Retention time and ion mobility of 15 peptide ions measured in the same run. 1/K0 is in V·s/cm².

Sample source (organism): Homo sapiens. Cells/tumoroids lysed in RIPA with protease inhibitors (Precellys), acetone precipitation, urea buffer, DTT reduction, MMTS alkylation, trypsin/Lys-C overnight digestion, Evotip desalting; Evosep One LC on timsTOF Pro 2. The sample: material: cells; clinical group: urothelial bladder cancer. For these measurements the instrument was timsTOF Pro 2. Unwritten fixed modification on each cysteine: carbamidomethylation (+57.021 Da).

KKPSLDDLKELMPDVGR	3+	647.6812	31.5	0.888
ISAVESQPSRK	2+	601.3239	6.7	0.890
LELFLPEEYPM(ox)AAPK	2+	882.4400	36.9	1.083
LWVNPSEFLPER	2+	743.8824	39.1	0.995
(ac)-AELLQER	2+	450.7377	24.3	0.779
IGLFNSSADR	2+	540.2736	22.6	0.842
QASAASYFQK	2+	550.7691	16.2	0.848
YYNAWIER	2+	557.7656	23.7	0.871
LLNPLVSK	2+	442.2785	23.7	0.769
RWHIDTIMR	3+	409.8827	20.9	0.758
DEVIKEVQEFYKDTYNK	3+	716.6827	33.3	0.928
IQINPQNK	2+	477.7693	10.6	0.801
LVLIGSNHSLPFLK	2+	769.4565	35.3	1.072
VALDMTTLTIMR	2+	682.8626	36.9	0.952
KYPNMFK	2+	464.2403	14.4	0.789